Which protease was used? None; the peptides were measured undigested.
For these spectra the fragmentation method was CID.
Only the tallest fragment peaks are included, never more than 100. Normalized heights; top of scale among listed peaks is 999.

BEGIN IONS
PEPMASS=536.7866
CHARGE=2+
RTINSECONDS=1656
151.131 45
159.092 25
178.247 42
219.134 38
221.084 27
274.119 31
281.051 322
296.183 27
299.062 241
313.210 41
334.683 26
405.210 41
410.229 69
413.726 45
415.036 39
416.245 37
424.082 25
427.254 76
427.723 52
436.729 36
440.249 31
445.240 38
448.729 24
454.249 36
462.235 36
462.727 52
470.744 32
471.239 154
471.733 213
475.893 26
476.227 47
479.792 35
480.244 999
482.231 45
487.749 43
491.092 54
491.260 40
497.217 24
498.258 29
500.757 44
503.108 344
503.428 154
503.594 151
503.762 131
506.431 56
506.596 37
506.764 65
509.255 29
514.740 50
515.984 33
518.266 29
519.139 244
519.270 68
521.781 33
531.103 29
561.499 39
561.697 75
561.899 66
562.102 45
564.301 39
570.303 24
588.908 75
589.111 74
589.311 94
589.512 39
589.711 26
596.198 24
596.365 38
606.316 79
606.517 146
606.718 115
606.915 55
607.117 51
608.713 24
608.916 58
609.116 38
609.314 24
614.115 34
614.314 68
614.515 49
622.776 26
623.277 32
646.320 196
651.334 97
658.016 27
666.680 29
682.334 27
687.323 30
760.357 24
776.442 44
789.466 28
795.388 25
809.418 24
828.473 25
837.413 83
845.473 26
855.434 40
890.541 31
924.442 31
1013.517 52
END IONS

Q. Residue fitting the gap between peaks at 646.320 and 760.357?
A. The step is 114.037; asparagine (N) has residue mass 114.043 and matches it.

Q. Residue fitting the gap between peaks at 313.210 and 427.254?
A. The step is 114.044; asparagine (N) has residue mass 114.043 and matches it.

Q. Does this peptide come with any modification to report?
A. No reportable modification.

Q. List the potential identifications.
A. RRNPGSWSL 99%

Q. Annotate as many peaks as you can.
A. 219.134 is y2; 405.210 is y3; 646.320 is y6; 760.357 is y7; 313.210 is b2; 427.254 is b3; 334.683 is b6²⁺; 427.723 is b7²⁺; 471.239 is b8²⁺; 296.183 is b2-NH3; 410.229 is b3-NH3; 564.301 is b5-NH3; 651.334 is b6-NH3; 837.413 is b7-NH3; 924.442 is b8-NH3; 462.235 is b8-H2O²⁺; 462.727 is b8-NH3²⁺; 159.092 is imm. W

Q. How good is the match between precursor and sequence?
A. With a calculated m/z of 536.7860, the error comes to +1.2 ppm.

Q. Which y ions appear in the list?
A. y2, y3, y6 and y7.

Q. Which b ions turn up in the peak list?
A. b2, b3, b6, b7 and b8.